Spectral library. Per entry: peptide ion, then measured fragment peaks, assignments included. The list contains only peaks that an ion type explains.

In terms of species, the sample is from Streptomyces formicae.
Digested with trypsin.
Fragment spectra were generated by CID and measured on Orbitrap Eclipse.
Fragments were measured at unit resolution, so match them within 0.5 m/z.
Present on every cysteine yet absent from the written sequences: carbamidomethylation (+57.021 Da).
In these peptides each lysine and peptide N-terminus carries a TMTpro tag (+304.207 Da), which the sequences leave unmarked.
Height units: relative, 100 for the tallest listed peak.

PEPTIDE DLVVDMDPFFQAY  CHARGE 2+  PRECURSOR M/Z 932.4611
381.2	6	y3
528.2	8	y4
632.4	16	b3
731.5	41	b4
732.5	6	b4 M+1
772.4	42	y6
773.3	5	y6 M+1
846.5	8	b5
887.4	26	y7
888.4	8	y7 M+1
977.5	39	b6
978.4	7	b6 M+1
1018.4	7	y8
1092.6	100	b7
1093.6	9	b7 M+1
1133.5	25	y9
1134.5	7	y9 M+1
1232.5	15	y10
1336.7	25	b9
1337.7	5	b9 M+1
1483.7	42	b10
1484.7	8	b10 M+1
ID confidence: 0.99

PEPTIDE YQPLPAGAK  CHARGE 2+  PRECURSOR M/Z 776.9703
440.3	8	a1
451.3	22	y1
468.3	37	b1
469.1	2	b1 M+1
522.4	6	y2
568.3	6	a2
579.4	17	y3 or b2-17
596.4	95	b2
597.3	7	b2 M+1
650.4	6	y4
747.5	95	y5
748.4	11	y5 M+1
767.9	18	precursor-18^2
806.5	73	b4
807.4	4	b4 M+1
957.6	100	y7
958.6	15	y7 M+1
974.6	13	b6
975.5	4	b6 M+1
1031.6	5	b7
1067.7	6	y8-18
1068.6	22	y8-17
1069.7	3	y8-17 M+1
1085.7	21	y8
1086.6	6	y8 M+1
1102.6	16	b8
1103.7	2	b8 M+1
ID confidence: 0.99